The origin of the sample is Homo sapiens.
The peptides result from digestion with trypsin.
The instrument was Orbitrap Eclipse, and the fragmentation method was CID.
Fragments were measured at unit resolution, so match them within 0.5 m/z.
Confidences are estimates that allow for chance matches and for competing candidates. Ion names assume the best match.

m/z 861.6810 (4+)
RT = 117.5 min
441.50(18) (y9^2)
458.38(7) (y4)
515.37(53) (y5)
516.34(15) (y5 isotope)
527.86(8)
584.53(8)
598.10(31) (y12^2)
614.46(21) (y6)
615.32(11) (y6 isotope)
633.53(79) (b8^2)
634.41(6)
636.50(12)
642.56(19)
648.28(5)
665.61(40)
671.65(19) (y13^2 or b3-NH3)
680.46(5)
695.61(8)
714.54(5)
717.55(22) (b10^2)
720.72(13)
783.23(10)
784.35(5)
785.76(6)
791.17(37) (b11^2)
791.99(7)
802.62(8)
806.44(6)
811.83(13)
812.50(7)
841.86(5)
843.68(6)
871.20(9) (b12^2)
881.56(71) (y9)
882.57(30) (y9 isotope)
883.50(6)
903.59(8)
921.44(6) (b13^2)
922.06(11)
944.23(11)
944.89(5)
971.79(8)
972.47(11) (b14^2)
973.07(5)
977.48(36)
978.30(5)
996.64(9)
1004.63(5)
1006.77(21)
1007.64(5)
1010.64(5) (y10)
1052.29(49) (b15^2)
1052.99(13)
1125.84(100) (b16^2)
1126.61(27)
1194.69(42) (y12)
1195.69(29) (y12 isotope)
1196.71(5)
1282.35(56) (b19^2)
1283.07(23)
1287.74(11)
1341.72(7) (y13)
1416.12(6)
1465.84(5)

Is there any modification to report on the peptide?
The answer is yes: a TMTpro tag on the N-terminus, carbamidomethylation on C12 and carbamidomethylation on C15.

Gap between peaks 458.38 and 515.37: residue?
The interval measures 56.99 and matches glycine (G), residue mass 57.02.

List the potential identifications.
{"(+304.21)-RINPSETYPAFC(+57.02)TTC(+57.02)FPSEPGLVGPSVR": "99%"}